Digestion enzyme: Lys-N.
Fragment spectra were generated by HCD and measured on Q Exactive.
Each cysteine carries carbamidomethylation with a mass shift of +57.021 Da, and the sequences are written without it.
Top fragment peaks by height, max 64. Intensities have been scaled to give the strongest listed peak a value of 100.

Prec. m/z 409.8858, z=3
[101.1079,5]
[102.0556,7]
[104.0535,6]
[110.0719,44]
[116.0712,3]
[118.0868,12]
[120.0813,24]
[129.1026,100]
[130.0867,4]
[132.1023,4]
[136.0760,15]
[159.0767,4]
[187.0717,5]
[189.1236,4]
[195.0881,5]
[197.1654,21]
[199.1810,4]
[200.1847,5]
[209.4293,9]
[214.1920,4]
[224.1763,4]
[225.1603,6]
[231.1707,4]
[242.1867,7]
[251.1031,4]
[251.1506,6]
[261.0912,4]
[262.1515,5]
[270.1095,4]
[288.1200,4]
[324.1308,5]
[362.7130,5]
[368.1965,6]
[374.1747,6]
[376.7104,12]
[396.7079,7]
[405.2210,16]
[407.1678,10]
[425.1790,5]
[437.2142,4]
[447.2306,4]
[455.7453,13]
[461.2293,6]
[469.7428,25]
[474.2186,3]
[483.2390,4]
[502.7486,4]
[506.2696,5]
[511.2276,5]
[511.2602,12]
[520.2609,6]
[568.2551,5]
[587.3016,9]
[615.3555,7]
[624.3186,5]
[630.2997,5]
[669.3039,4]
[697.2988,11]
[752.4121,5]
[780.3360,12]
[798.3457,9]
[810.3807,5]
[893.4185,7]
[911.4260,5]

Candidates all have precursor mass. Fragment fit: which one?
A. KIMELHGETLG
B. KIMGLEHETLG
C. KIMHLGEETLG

A. b and y ions matched to peaks: 8 for A, 5 for B and 5 for C.

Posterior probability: 0.99
Annotation:
189.12	y2
242.19	b2
615.36	b5
752.41	b6
376.71	b6++
405.22	b7++
469.74	b8++
520.26	b9++
224.18	b2-H2O
225.16	b2-NH3
368.20	b6-NH3++
396.71	b7-NH3++
461.23	b8-NH3++
511.26	b9-H2O++
101.11	a1
214.19	a2
270.11	int(GET-H2O)
288.12	int(GET)
324.13	int(HGE)
374.17	int(IME)
425.18	int(HGET)
437.21	int(ELHG)
102.06	Imm-E
104.05	Imm-M
110.07	Imm-H